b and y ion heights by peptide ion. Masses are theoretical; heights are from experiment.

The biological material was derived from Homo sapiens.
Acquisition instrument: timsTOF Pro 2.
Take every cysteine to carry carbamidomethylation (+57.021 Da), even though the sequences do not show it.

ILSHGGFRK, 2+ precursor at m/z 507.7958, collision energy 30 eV
303.214 35 y2
314.207 35 b3
451.266 29 b4
507.304 9 y4
508.288 73 b5
564.325 100 y5
565.309 26 b6
701.384 19 y6
712.378 36 b7
788.416 55 y7
901.500 34 y8

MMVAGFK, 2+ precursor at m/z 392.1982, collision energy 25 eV
263.088 9 b2
294.181 20 y2
351.203 47 y3
362.157 35 b3
422.240 100 y4
521.308 47 y5
652.349 43 y6

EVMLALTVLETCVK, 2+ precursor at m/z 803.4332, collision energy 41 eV
229.118 74 b2
360.159 69 b3
406.212 29 y3
473.243 49 b4
507.260 12 y4
544.280 100 b5
636.302 77 y5
657.364 71 b6
749.386 51 y6
848.455 38 y7
857.480 14 b8
949.502 61 y8
1062.586 26 y9
1133.624 33 y10
1246.708 30 y11
1377.748 40 y12

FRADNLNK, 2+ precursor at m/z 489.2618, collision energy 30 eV
261.156 13 y2
304.177 9 b2
375.214 8 b3
488.283 3 y4
490.241 100 b4
603.310 3 y5
604.284 100 b5
674.347 14 y6
717.368 36 b6
831.411 24 b7

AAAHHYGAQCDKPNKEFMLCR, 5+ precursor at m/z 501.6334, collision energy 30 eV
335.150 79 y2
363.675 58 y5²⁺
448.234 23 y3
492.244 96 y7²⁺
579.274 100 y4
591.741 74 b11²⁺
708.321 10 b7
726.343 51 y5
761.336 9 b14²⁺
779.358 46 b8
799.368 60 y12²⁺
825.384 24 b15²⁺
855.385 25 y6
983.480 80 y7
1008.958 59 y16²⁺
1097.523 9 y8
1194.576 57 y9
1322.671 31 y10

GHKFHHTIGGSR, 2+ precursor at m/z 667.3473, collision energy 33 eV
489.278 100 y5
590.326 37 y6
607.310 20 b5
727.385 81 y7
1139.607 46 y10

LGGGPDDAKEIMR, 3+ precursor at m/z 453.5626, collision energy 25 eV
419.243 31 y3
537.766 100 y9²⁺
548.286 34 y4
566.277 41 y10²⁺
594.788 10 y11²⁺
612.262 52 b7
623.298 97 y12²⁺
676.381 25 y5
747.418 26 y6
862.445 41 y7

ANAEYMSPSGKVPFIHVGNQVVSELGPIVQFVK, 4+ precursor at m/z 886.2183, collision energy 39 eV
415.760 28 y7²⁺
620.377 11 y5
680.271 23 b6
733.461 34 y6
767.303 30 b7
830.513 38 y7
887.535 45 y8
1000.488 43 b19²⁺
1000.619 67 y9
1064.518 45 b20²⁺
1114.052 27 b21²⁺
1129.662 11 y10
1163.586 33 b22²⁺
1216.694 12 y11
1235.573 26 b12
1271.623 100 b24²⁺
1315.762 54 y12
1332.625 12 b13
1356.676 48 b26²⁺

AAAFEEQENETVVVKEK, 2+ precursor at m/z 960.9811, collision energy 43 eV
276.155 46 y2
404.250 74 y3
490.230 37 b5
503.319 100 y4
602.387 26 y5
701.456 30 y6
747.331 19 b7
876.373 58 b8
931.546 14 y8
990.416 12 b9
1045.589 42 y9
1418.643 12 b13
1431.733 14 y12
1517.712 28 b14

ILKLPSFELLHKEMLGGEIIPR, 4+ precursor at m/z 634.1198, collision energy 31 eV
272.172 48 y2
355.270 24 b3
385.256 15 y3
464.779 40 b8²⁺
468.354 11 b4
498.340 100 y4
627.382 14 y5
652.439 6 b6
684.404 9 y6
690.377 21 y12²⁺
741.425 61 y7
746.919 5 y13²⁺
799.508 27 b7
854.509 31 y8
867.982 6 y15²⁺
928.550 26 b8
941.516 11 y16²⁺
1033.559 25 y18²⁺
1114.593 23 y10
1242.688 23 y11

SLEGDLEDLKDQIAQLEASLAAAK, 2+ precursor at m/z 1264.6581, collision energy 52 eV
289.187 58 y3
473.308 91 y5
859.368 26 b8
873.504 72 y9
972.452 23 b9
1001.563 23 y10
1215.574 100 b11
1456.717 23 b13
1527.754 49 b14